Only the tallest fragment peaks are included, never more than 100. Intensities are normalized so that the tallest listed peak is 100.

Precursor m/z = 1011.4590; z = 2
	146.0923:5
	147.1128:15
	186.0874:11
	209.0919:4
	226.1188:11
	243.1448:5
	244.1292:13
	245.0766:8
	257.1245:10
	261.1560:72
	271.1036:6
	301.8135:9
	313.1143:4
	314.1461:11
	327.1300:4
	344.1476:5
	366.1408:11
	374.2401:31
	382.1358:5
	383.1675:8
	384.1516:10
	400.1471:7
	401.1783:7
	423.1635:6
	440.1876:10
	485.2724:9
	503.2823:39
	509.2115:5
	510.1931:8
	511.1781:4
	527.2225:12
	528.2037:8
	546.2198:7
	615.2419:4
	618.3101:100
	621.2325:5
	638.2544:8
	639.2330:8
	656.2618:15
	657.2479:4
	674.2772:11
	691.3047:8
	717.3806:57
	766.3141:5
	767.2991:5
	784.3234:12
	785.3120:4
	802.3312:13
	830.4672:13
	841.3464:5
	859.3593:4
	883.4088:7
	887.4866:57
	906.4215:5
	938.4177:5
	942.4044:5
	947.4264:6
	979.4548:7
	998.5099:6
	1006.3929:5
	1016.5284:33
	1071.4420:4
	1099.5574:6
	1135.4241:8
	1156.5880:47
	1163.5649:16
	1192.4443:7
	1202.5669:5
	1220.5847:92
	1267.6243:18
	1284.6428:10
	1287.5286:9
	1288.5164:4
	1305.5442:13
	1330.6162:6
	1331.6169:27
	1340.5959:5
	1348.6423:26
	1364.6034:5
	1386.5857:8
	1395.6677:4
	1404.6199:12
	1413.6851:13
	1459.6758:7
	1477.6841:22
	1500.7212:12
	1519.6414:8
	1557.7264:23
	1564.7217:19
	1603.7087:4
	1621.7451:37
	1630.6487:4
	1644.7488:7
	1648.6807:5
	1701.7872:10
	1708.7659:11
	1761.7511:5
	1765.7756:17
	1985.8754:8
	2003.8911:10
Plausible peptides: {"AGQGSGSEQGM(+15.99)EGLVDEINK": "near certain, 99%"}
Theoretical neutral mass: 2020.9008 Da; Precursor mass error: +1.3 ppm; Share of listed intensity explained: 83%; Protein: Autophagy-related protein 3 (SMACR_05399, A0A8S8ZMV5); Taxon: Sordaria macrospora; Observed mass: 2020.903 Da
Labelled peaks:
* 618.3101 = y5
* 1220.5847 = y11
* 261.1560 = y2
* 887.4866 = y8
* 717.3806 = y6
* 1156.5880 = y11-CH4SO
* 503.2823 = y4
* 1621.7451 = y15
* 1016.5284 = y9
* 374.2401 = y3
* 1331.6169 = y12-NH3
* 1348.6423 = y12
* 1477.6841 = y13
* 1564.7217 = y14
* 1765.7756 = y17
* 1163.5649 = y10
* 147.1128 = y1
* 656.2618 = b8-H2O
* 830.4672 = y7
* 244.1292 = y2-NH3
* 802.3312 = b9
* 1305.5442 = b14
* 1413.6851 = y13-CH4SO
* 527.2225 = b7-H2O
* 784.3234 = b9-H2O
* 1500.7212 = y14-CH4SO
* 1404.6199 = b15
* 1708.7659 = y16
* 674.2772 = b8
* 186.0874 = int. GQ
* 314.1461 = b4
* 440.1876 = b6-H2O
* 257.1245 = b3
* 384.1516 = b5-NH3
* 1701.7872 = y17-CH4SO
* 1284.6428 = y12-CH4SO
* 485.2724 = y4-H2O
* 1287.5286 = b14-H2O
* 528.2037 = b7-NH3
* 245.0766 = int. DE
* 1519.6414 = b16
* 383.1675 = b5-H2O
* 1386.5857 = b15-H2O
* 1135.4241 = b12
* 1192.4443 = b13
* 1459.6758 = y13-H2O
* 883.4088 = y17(2+)
* 401.1783 = b5
* 979.4548 = precursor-CH4SO(2+)
* 1099.5574 = y10-CH4SO
* 947.4264 = y18(2+)
* 998.5099 = y9-H2O
* 1330.6162 = y12-H2O
* 243.1448 = y2-H2O
* 938.4177 = y18-H2O(2+)
* 1202.5669 = y11-H2O
* 1648.6807 = b17
* 1761.7511 = b18
* 1006.3929 = b11
* 344.1476 = int. VDE
* 841.3464 = b10-H2O
* 1071.4420 = b12-CH4SO
* 785.3120 = b9-NH3
* 859.3593 = b10
* 657.2479 = b8-NH3
* 1630.6487 = b17-H2O
* 1288.5164 = b14-NH3
* 1603.7087 = y15-H2O

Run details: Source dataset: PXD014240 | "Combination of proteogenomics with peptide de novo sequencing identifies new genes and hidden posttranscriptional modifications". The sample comes from Sordaria macrospora. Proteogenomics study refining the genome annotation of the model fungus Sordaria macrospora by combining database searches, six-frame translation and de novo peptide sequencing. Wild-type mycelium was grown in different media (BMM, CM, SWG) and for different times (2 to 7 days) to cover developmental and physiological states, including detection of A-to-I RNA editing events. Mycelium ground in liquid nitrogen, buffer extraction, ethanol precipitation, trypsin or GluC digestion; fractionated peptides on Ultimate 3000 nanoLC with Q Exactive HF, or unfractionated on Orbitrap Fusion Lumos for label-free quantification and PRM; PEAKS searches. Recorded for this sample: strain: R19027 (wild type); genotype: wild type; genome: PRJNA391581; material: mycelium; time: 7 days; medium: BMM liquid medium; method: trypsin digestion, pH 8. The peptides come from proteins digested with trypsin.